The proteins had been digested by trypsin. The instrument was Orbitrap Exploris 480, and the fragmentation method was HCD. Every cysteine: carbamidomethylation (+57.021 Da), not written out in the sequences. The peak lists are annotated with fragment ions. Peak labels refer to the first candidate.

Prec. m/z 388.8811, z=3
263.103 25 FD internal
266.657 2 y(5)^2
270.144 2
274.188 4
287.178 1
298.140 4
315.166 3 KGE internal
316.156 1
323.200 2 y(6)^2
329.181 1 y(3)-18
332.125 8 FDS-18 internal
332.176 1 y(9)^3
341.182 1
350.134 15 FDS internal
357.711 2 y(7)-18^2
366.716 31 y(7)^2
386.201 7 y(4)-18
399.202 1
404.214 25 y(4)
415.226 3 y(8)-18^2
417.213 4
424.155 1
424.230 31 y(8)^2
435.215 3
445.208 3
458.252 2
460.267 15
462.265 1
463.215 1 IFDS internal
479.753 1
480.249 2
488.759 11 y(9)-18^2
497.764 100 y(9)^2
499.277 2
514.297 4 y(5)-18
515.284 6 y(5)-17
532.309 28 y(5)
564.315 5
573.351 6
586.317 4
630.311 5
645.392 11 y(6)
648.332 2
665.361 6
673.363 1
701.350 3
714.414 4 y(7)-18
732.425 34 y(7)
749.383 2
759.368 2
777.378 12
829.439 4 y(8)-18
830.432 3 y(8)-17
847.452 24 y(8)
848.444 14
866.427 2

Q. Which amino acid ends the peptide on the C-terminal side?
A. Lysine (K).

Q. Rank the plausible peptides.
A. GIFDSIKGEAK
Confidence: secure